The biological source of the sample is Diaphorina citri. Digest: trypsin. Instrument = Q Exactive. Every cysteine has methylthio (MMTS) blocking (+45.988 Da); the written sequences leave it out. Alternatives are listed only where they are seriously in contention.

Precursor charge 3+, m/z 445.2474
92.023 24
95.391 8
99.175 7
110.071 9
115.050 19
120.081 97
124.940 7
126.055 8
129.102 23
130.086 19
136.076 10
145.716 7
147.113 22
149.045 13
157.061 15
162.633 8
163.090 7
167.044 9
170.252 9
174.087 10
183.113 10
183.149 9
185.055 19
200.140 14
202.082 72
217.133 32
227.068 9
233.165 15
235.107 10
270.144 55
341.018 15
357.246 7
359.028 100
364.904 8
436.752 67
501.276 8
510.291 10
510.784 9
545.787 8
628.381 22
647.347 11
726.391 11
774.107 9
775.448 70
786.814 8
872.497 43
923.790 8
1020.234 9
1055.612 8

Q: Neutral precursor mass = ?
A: The m/z less the proton mass (1.00728), all multiplied by 3, is 1332.720 Da.

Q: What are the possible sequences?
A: SNIFPFDRPLK
Assignment confidence: high

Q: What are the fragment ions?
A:
  120.081 imm F
  202.082 b2
  775.448 y6
  436.752 y7^2
  872.497 y7
  129.102 y1-H2O
  147.113 y1
  628.381 y5
  130.086 y1-NH3
  185.055 b2-NH3
  726.391 internal-PFDRPL
  174.087 a2
  510.291 y8^2
  501.276 y8-H2O^2
  357.246 y3

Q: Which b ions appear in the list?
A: b2.